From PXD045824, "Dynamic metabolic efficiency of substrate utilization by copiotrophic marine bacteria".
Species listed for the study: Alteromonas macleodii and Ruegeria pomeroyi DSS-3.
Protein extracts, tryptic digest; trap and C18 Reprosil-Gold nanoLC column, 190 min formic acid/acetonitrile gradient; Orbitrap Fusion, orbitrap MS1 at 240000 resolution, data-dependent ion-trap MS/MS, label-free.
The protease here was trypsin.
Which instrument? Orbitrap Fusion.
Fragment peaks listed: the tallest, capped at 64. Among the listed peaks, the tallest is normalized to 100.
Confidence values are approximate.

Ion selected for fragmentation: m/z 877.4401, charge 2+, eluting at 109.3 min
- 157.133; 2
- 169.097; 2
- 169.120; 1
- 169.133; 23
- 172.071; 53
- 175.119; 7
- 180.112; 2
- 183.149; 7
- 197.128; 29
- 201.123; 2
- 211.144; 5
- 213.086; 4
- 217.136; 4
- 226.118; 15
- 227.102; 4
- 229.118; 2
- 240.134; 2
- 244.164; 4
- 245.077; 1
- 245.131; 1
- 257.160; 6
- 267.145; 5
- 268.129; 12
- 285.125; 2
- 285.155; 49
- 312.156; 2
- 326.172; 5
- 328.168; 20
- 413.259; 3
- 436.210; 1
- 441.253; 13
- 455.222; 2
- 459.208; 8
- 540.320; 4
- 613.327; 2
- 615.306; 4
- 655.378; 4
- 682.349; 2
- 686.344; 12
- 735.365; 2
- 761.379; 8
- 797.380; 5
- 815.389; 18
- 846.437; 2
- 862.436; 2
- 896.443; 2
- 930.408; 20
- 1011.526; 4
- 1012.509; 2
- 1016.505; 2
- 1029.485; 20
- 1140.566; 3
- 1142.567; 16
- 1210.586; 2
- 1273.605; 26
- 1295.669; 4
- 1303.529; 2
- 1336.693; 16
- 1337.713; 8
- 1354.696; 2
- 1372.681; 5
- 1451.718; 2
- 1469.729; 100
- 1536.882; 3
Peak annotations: 459.208 (y4), 615.306 (y5 +R), 686.344 (y6 +A), 815.389 (y7 +E), 930.408 (y8 +D), 1029.485 (y9 +V), 1142.567 (y10 +L), 1273.605 (y11 +M), 1372.681 (y12 +V), 1469.729 (y13 +P), 735.365 (y13^2), 172.071 (b2 +NG), 285.155 (b3 +I), 1295.669 (b12), 797.380 (y7-H2O), 1451.718 (y13-H2O), 267.145 (b3-H2O), 268.129 (b3-NH3), 257.160 (a3), 169.133 (internal-PV-CO), 183.149 (internal-IP-CO), 197.128 (internal-PV), 201.123 (internal-LD-CO), 211.144 (internal-IP), 217.136 (internal-ML-CO), 229.118 (internal-LD), 245.077 (internal-DE), 245.131 (internal-ML), 326.172 (internal-PLD), 328.168 (internal-PVM), 441.253 (internal-IPVM), 540.320 (internal-PVMLV)
Sequence: NGIPVMLVDEARPLDD (confidence 0.99)
Modifications: none | Molecular formula: C75H124N20O26S | Error: -3.4 ppm | Intensity explained: 80% | Species: Ruegeria pomeroyi